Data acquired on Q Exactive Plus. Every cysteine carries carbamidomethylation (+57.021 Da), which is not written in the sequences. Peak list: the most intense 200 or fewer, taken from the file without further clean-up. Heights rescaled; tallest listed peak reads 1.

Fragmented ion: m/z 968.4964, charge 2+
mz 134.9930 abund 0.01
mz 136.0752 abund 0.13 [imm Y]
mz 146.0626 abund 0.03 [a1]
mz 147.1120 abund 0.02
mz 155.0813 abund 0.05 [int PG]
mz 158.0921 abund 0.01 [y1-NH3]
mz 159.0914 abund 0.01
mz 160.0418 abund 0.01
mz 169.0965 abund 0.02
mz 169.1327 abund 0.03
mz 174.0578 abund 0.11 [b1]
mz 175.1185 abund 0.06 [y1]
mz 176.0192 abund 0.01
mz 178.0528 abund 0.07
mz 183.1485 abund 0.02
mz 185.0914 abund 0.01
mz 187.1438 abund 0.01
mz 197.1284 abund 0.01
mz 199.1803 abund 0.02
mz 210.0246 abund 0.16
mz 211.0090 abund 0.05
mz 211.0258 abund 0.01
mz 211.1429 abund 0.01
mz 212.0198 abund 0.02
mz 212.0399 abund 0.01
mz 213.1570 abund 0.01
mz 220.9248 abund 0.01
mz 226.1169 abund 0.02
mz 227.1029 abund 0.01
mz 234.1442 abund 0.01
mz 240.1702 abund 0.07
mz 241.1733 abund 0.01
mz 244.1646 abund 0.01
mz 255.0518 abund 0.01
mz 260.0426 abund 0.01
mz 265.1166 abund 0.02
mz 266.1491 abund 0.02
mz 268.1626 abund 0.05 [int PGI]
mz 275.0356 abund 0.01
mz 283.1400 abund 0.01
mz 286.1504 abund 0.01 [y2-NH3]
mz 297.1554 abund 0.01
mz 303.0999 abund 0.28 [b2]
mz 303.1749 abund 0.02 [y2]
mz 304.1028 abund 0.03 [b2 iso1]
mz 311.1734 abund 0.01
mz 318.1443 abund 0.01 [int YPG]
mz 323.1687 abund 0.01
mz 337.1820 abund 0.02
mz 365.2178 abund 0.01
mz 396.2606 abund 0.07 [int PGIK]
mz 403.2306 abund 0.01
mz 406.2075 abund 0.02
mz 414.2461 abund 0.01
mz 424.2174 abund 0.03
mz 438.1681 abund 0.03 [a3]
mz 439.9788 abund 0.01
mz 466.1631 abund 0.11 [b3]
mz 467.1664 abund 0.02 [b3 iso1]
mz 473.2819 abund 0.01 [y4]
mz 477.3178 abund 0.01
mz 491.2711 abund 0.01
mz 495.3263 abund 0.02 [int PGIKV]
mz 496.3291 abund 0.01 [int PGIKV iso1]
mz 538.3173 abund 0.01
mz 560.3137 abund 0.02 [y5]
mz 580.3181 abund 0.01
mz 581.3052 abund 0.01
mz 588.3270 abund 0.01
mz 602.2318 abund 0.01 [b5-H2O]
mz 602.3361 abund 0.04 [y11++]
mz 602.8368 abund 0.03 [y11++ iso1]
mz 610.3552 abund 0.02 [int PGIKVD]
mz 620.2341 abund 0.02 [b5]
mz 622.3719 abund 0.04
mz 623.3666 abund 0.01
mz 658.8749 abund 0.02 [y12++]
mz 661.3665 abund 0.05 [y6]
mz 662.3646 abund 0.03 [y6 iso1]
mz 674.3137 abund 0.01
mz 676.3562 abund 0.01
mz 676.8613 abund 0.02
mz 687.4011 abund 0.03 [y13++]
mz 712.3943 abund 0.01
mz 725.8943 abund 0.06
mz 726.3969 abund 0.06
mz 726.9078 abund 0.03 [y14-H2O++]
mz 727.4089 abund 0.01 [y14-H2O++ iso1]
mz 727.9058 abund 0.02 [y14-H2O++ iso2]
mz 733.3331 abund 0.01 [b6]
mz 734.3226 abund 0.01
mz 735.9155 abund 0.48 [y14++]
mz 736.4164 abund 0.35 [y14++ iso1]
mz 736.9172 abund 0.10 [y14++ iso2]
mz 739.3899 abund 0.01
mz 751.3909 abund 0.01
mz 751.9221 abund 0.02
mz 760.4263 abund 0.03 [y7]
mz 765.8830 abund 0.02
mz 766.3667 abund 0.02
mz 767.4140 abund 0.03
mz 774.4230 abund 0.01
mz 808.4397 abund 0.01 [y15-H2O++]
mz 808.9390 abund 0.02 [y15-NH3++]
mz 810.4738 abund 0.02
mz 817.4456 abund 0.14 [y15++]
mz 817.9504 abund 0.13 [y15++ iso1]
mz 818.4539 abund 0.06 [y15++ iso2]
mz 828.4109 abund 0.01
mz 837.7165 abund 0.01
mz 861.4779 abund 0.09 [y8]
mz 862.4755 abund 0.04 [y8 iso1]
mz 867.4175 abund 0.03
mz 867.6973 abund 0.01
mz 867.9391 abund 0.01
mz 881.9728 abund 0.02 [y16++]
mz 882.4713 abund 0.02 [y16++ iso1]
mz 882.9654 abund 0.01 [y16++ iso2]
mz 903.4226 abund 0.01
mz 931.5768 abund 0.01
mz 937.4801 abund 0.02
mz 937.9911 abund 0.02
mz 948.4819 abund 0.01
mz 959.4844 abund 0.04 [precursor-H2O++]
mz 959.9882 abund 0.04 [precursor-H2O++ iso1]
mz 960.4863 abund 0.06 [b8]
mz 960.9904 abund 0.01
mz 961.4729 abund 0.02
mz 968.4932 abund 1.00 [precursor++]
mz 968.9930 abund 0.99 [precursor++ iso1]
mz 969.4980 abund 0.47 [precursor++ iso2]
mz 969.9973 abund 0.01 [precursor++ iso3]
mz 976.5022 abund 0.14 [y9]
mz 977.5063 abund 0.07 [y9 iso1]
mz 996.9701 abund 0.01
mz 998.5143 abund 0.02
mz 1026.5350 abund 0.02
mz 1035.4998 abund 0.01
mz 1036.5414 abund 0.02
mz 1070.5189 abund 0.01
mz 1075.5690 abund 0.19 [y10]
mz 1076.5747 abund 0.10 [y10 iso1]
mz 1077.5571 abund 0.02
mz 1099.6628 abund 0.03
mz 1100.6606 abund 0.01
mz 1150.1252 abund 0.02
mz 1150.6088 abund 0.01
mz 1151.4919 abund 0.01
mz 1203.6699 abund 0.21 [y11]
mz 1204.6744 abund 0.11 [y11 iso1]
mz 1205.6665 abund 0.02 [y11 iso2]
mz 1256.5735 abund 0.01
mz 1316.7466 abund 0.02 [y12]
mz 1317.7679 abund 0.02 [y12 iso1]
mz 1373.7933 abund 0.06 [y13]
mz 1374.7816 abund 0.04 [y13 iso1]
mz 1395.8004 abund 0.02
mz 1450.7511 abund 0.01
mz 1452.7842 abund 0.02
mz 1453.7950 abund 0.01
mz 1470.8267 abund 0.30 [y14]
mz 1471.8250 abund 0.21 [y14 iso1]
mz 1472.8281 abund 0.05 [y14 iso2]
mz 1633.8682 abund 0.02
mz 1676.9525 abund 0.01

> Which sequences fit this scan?
(ac)-MEYPGIKVDTVTSGIQR - 0.99